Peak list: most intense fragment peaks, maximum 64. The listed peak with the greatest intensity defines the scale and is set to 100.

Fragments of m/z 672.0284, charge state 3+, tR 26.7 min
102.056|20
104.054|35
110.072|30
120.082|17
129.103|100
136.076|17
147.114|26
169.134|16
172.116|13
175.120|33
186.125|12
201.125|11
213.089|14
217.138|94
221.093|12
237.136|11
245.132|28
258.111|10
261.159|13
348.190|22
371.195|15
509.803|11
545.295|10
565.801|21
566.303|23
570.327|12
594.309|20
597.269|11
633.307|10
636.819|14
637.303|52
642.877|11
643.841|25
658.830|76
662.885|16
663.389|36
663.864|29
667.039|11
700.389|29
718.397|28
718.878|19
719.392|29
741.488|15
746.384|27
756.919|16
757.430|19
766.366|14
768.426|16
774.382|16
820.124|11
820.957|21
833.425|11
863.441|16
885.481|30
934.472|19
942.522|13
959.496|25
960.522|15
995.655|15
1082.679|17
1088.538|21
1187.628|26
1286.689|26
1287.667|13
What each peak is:
  175.12 y1 +R
  774.38 y7
  959.50 y9 +GK
  1088.54 y10 +E
  594.31 y11(2+) +V
  1286.69 y12 +V
  643.84 y12(2+)
  700.39 y13(2+) +I
  756.92 y14(2+) +L
  820.96 y15(2+) +Q
  885.48 y16(2+) +E
  245.13 b2 +MI
  217.14 a2
  371.20 internal IEQ
  102.06 E immonium
  104.05 M immonium
Likeliest peptide: MIEQLIVVEGKNDAEAVR (firm)
Elemental formula: C86H148N24O29S | Error: +3.4 ppm | Matched intensity: 31% | Bond coverage: 10 of 17 | Organism: Acididesulfobacillus acetoxydans | Observed mass: 2013.063 Da | Order not shown by the fragments: M1-I2, G10-K11, N12-V17

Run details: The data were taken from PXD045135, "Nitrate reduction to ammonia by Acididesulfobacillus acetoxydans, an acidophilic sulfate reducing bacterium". The sample was obtained from Acididesulfobacillus acetoxydans. Sample details: strain: DSM 29876; material: cells; medium: anoxic basal medium with glycerol and yeast extract; time: mid-exponential phase; treatment: sulfate as electron acceptor (20 mM sulfate). Enzymatic digestion was performed using trypsin. Mass spectrometer: Orbitrap Exploris 480. Fragmentation method: HCD.